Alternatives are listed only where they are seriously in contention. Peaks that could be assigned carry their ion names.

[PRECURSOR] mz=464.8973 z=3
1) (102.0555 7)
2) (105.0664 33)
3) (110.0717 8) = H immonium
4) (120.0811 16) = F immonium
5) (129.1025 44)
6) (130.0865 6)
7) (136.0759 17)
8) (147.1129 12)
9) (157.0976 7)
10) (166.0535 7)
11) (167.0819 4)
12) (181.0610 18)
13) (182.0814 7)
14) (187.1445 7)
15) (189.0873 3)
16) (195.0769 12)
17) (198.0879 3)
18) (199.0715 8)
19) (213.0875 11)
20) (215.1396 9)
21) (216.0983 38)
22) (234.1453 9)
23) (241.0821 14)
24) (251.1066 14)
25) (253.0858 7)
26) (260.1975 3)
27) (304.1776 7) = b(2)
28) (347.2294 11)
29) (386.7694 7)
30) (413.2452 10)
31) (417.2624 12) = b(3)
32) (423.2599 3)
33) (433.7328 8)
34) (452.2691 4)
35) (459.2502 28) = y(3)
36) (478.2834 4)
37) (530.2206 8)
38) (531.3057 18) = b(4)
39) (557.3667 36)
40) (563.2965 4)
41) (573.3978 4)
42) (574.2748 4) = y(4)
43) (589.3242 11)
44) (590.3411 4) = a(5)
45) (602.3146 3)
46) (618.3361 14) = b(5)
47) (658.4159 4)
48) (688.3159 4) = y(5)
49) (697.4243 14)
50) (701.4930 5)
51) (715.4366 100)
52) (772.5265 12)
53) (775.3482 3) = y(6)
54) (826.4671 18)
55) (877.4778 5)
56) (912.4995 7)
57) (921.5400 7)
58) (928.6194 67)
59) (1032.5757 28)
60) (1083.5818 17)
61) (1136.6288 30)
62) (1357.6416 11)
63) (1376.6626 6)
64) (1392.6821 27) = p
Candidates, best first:
#1 RFLNSSNDHRF [probable]
PTMs: none
Formula: C60H89N21O18
Mass error: +0.4 ppm
Matched intensity: 16%
Backbone bonds with an ion: 7 of 10
Precursor neutral mass: 1391.670 Da
Order taken from the database: R1-F2, H9-F11

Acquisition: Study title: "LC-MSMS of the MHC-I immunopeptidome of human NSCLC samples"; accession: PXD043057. Source species: Homo sapiens. The sample: material: lung tumor tissue; clinical group: non-small cell lung carcinoma; extract: MHC class I immunoprecipitation (W6/32), eluted peptides. The peptides under study were measured in the absence of a protease digestion step. Mass spectrometer: orbitrap.